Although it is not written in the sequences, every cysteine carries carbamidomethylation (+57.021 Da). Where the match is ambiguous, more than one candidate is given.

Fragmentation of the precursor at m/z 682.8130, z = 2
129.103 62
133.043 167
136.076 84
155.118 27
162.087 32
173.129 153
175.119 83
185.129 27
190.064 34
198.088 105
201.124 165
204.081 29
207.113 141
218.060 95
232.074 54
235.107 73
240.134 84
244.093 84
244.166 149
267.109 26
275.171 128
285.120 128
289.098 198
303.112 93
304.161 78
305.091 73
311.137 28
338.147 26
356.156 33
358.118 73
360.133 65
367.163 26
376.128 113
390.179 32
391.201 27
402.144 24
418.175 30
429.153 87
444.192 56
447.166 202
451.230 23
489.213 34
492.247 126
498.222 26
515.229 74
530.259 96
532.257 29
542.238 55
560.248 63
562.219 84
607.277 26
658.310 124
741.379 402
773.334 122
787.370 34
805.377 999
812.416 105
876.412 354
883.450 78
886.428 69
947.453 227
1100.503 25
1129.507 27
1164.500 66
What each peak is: 244.166 y_2 +PK; 391.201 y_3 +M(+15.99); 492.247 y_4 +T; 607.277 y_5 +D; 805.377 y_7 +PT; 876.412 y_8 +A; 947.453 y_9 +A; 1164.500 y_11 +GC; 201.124 b_2 +LS; 418.175 b_4 +GC; 489.213 b_5 +A; 560.248 b_6 +A; 129.103 y_1-18; 741.379 y_7-64; 787.370 y_7-18; 812.416 y_8-64; 883.450 y_9-64; 1100.503 y_11-64; 240.134 b_3-18; 542.238 b_6-18; 173.129 a_2; 390.179 a_4; 532.257 a_6; 190.064 int(GC-28); 204.081 int(CA-28); 218.060 int(GC); 232.074 int(CA); 289.098 int(GCA); 303.112 int(CAA); 305.091 int(SGC); 360.133 int(GCAA); 376.128 int(SGCA); 562.219 int(PTDTM(+15.99)); 133.043 imm. C(cam)
ID: LSGCAAPTDTM(+15.99)PK, probability 99%
PTMs: oxidation on M11 | Monoisotopic mass: 1363.6112 Da | Error: +0.2 ppm | Bond coverage: 8 of 12 | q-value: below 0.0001 | Order not fixed by the main ion series: L1-S2, G3-C4, P7-T8, P12-K13

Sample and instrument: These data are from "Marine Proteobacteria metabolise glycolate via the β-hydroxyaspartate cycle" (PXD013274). The sample under study is from Paracoccus denitrificans PD1222. Sample details: strain: PD1222; material: cells; time: mid-exponential phase; extract: SDS lysate, tryptic peptides (SP3). Protein digestion was performed with trypsin. Run on Q Exactive.